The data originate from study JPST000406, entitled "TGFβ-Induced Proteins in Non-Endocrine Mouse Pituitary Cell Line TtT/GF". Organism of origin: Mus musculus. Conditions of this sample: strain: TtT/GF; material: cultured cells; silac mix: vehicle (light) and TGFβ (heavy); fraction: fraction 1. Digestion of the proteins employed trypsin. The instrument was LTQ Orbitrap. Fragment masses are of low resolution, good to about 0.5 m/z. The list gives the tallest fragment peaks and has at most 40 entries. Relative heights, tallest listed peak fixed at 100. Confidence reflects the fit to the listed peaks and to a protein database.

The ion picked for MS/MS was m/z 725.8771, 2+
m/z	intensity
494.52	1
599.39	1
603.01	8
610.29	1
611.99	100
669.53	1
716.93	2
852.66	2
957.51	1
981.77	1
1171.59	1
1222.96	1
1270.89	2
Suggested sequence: LDPGSEETQTLVR[Label:13C(6)]
Match confidence: 99%
Competing matches: n/a
Modified residues: a heavy SILAC label on R13; Calculated monoisotopic mass: 1449.7407 Da; Protein match: Elongation factor 1-gamma (Eef1g, Q9D8N0); Residues: 402-414; Precursor neutral mass: 1449.740 Da; Residues the ladder does not order: L1-D2, P3-E6, E7-Q9, T10-R13
Explained peaks: 494.52 y4; 599.39 b6; 603.01 y11-H2O²⁺; 611.99 y11²⁺; 716.93 prec-H2O²⁺; 852.66 y7; 957.51 b9